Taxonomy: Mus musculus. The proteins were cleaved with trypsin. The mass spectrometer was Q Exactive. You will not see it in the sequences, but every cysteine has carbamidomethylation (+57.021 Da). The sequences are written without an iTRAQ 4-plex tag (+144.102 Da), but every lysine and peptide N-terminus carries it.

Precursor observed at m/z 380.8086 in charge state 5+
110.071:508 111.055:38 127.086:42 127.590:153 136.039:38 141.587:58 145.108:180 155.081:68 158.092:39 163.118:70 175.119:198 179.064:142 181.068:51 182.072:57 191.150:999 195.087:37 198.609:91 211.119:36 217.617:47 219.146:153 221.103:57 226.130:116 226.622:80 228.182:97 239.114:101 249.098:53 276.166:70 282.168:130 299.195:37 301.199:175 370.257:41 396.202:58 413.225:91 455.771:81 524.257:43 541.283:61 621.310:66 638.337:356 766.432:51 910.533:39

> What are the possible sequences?
HNTPGTTHKPQHTR
Confidence in the match: almost certain

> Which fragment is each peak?
110.071 [imm. H], 141.587 [b1^2], 145.108 [tag ion], 158.092 [y1-17], 175.119 [y1], 198.609 [b2^2], 276.166 [y2], 282.168 [b1], 396.202 [y3-17], 413.225 [y3], 455.771 [y6^2], 524.257 [y4-17], 541.283 [y4], 621.310 [y5-17], 638.337 [y5], 766.432 [int. PGTTHK], 910.533 [y6]

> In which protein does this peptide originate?
Williams-Beuren syndrome critical region protein 25 (Wbscr25, Q810H9), residues 217 to 230.